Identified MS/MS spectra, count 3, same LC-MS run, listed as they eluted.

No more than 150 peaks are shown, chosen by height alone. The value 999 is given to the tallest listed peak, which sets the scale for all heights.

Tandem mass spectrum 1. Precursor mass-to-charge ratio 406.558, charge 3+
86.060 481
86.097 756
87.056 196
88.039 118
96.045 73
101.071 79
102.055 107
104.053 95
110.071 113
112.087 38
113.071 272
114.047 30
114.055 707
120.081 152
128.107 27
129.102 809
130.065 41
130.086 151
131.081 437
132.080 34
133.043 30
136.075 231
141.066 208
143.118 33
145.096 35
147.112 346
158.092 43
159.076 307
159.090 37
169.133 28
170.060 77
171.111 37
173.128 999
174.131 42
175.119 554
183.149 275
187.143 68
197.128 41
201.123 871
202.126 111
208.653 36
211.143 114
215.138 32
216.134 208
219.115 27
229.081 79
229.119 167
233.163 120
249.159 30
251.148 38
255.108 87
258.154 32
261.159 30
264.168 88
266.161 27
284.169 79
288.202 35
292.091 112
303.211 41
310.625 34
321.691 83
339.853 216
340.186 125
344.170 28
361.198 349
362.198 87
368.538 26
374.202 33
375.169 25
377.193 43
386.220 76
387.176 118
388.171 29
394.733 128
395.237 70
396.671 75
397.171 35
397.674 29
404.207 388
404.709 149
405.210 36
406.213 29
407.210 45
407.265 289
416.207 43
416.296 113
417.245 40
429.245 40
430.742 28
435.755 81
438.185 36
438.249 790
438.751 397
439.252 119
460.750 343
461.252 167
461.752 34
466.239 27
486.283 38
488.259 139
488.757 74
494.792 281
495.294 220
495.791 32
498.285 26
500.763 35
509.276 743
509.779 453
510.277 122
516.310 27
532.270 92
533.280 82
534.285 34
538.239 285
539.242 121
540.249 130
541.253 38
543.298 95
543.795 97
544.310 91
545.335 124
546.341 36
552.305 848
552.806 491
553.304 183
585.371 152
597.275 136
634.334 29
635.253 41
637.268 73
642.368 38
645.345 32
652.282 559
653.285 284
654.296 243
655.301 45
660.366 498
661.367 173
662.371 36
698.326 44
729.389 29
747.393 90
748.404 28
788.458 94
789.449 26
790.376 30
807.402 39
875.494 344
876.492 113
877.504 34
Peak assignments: 175.12: y_1, 258.15: y_4++, 807.40: y_6, 404.21: y_6++, 460.75: y_7++, 509.28: y_8++, 339.85: y_8+++, 201.12: b_2, 158.09: y_1-NH3, 790.38: y_6-NH3, 500.76: y_8-NH3++, 173.13: a_2, 86.10: Imm-L/I, 102.06: Imm-E, 112.09: Imm-R-NH3, 136.08: Imm-Y, 174.13: a_2 13C, 202.13: b_2 13C, 340.19: y_8+++ 13C, 404.71: y_6++ 13C, 405.21: y_6++ 13C2, 461.25: y_7++ 13C, 461.75: y_7++ 13C2, 509.78: y_8++ 13C, 510.28: y_8++ 13C2
Proposed peptide: TVPLYESPRR, probability 0.95

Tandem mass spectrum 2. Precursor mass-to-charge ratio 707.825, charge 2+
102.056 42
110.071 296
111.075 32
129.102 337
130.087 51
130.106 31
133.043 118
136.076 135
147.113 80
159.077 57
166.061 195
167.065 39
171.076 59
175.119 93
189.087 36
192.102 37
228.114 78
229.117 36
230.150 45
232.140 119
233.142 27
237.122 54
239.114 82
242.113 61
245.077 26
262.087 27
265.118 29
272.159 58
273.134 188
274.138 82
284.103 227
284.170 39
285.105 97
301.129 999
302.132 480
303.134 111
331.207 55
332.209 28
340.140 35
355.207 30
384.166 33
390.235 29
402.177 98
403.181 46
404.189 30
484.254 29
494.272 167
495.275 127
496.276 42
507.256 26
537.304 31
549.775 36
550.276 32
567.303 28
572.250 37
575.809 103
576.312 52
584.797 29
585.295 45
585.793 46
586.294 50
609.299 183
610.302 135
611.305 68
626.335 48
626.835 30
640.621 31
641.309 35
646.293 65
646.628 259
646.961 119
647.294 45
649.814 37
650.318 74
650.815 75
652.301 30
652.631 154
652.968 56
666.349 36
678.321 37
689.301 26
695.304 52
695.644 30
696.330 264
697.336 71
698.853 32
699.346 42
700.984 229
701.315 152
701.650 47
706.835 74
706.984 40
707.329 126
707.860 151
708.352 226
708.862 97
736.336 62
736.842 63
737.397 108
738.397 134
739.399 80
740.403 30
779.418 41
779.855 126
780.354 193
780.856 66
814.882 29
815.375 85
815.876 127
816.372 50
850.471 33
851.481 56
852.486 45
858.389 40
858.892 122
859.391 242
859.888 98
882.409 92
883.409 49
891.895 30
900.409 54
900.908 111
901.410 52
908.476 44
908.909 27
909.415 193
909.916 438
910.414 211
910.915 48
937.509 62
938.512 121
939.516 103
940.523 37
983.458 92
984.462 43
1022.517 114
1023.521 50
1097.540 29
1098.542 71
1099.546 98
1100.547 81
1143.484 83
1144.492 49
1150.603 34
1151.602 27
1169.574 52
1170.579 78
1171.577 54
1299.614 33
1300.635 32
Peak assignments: 147.11: y_1, 284.17: y_2, 355.21: y_3, 484.25: y_4, 696.33: y_6, 882.41: y_7, 983.46: y_8, 1143.48: y_9, 572.25: y_9++, 159.08: b_2, 272.16: b_3, 129.10: y_1-H2O, 130.09: y_1-NH3, 678.32: y_6-H2O, 701.32: b_6-H2O, 102.06: Imm-E, 110.07: Imm-H, 133.04: Imm-C(cam), 111.08: Imm-H 13C, 130.11: y_1-H2O 13C, 697.34: y_6 13C, 883.41: y_7 13C, 984.46: y_8 13C, 1144.49: y_9 13C
Proposed peptide: TGIC(cam)TWPDEAHK, probability 0.90
Likely also present: YTKNELEFSGVK, charge 2, m/z 707.86; its peaks: 265.12: b_2, 390.24: y_4, 507.26: b_4, 537.30: y_5, 666.35: y_6, 908.48: y_8, 1022.52: y_9, 1150.60: y_10

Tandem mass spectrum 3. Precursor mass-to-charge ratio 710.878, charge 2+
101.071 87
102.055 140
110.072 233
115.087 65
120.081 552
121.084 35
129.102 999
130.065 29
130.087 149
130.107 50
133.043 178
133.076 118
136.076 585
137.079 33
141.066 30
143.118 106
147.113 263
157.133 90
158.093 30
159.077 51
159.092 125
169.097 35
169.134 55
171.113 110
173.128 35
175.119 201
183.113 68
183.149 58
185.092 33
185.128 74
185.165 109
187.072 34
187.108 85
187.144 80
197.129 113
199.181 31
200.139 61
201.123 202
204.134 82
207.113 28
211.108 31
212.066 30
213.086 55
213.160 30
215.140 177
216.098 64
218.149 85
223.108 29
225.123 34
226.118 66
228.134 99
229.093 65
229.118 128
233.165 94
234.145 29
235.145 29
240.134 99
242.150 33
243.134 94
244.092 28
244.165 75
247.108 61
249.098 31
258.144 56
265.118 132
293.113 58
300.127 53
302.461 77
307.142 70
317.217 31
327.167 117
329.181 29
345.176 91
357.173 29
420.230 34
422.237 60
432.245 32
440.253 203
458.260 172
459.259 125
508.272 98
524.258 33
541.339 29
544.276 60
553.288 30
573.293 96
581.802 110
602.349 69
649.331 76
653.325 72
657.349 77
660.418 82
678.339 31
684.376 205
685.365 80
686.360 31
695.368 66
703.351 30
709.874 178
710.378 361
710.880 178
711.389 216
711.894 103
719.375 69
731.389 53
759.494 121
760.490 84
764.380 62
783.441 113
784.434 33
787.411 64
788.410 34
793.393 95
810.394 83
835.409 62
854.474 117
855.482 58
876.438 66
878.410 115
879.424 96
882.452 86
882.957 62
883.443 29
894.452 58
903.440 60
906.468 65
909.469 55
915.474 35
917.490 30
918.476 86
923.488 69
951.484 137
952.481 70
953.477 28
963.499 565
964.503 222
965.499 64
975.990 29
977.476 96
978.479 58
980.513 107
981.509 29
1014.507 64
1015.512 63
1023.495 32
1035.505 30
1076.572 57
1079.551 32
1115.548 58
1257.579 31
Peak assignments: 147.11: y_1, 307.14: y_2, 420.23: y_3, 719.38: y_6, 963.50: y_8, 1076.57: y_9, 345.18: b_3, 458.26: b_4, 129.10: y_1-H2O, 130.09: y_1-NH3, 327.17: b_3-H2O, 440.25: b_4-H2O, 684.38: b_6-H2O, 685.37: b_6-NH3, 102.06: a_1, 710.88: prec++, 544.28: int PFAEV, 120.08: Imm-F, 133.04: Imm-C(cam), 121.08: Imm-F 13C, 130.11: y_1-H2O 13C, 964.50: y_8 13C, 965.50: y_8 13C2
Proposed peptide: ESKIPFAEVLC(cam)K, probability 0.95

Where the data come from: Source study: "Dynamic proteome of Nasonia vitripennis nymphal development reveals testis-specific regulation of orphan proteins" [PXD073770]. The sample derives from Nasonia vitripennis. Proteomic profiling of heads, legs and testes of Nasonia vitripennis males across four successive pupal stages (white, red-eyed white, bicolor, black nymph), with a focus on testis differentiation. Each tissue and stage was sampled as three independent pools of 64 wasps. The proteins underwent trypsin digestion. Instrument of acquisition: Q Exactive HF.